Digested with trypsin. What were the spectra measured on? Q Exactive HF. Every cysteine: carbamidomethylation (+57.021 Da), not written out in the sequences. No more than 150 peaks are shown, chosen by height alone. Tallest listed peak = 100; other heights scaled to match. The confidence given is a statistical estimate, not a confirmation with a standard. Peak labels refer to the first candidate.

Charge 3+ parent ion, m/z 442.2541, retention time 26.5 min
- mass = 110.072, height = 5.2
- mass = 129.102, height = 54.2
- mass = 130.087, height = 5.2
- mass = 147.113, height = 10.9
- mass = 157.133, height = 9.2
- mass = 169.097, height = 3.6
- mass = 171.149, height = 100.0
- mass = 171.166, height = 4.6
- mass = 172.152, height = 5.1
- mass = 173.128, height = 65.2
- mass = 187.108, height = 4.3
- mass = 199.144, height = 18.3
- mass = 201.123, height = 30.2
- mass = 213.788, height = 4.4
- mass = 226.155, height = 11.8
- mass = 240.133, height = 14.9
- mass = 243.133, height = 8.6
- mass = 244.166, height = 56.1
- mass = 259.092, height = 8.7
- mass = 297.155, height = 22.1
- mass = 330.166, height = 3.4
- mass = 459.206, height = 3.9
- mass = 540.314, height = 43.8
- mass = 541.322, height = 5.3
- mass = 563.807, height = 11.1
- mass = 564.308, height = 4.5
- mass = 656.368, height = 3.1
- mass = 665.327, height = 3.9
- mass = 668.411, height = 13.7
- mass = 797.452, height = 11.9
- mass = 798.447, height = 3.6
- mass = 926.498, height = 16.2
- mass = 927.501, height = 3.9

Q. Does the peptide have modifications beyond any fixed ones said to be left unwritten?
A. The answer is no.

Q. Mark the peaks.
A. 147.11 = y1; 244.17 = y2; 540.31 = y5; 668.41 = y6; 797.45 = y7; 926.50 = y8; 563.81 = y10++; 199.14 = b2; 129.10 = y1-H2O; 130.09 = y1-NH3; 226.16 = y2-H2O; 171.15 = a2; 169.10 = internal-PA; 173.13 = internal-SL-CO; 187.11 = internal-VS; 201.12 = internal-SL; 243.13 = internal-LE; 259.09 = internal-EE; 297.16 = internal-PAQ; 330.17 = internal-SLE; 459.21 = internal-SLEE; 172.15 = a2 M+1; 541.32 = y5 M+1; 564.31 = y10++ M+1; 927.50 = y8 M+1

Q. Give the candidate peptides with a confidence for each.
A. VVSLEEKPAQPK
Probability correct: 0.99
Next best: none close

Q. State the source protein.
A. Glucose-1-phosphate thymidylyltransferase (MLI01_17040, A0A4Y4B7P6, Microbacterium maritypicum), residues 153 to 164 (other genes whose proteins hold it: 1).